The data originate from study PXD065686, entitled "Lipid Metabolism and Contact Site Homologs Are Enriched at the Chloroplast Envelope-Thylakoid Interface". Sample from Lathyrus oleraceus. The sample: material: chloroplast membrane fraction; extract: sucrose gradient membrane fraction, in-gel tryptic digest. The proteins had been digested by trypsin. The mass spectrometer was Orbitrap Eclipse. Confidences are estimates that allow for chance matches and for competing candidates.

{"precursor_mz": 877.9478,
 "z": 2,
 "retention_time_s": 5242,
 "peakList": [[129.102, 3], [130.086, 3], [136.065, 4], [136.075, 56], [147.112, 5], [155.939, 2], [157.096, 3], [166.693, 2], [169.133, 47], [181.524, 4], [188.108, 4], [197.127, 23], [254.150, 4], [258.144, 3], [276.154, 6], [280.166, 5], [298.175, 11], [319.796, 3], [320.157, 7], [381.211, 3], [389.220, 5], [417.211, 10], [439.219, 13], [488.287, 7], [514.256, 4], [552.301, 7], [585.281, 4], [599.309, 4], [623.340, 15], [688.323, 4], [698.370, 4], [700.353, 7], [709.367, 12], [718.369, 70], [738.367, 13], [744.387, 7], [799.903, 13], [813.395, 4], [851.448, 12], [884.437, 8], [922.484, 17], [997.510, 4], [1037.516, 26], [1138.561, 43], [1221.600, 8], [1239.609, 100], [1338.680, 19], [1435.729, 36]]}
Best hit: VGYPVTTDALDALYEK (confident, 99%)
Modified residues: none
Calculated mass: 1753.8774 Da
Explained intensity: 89%
Backbone bonds with an ion: 14 of 15
Measured neutral mass: 1753.881 Da
Ions assigned: y1 (147.112); y2 (276.154); y3 (439.219); y4 (552.301); y5 (623.340); y6 (738.367); y7 (851.448); y8 (922.484); y9 (1037.516); y10 (1138.561); y11 (1239.609); y12 (1338.680); y13 (1435.729); y14^2+ (799.903); b2 (157.096); b3 (320.157); b4 (417.211); b7 (718.369); y1-NH3 (130.086); y2-H2O (258.144); y11-H2O (1221.600); y13-H2O^2+ (709.367); b6-H2O (599.309); b7-H2O (700.353); a2 (129.102); a4 (389.220); internal PV-CO (169.133); internal PV (197.127); internal PVT-H2O (280.166); internal PVT (298.175); Imm-Y (136.075)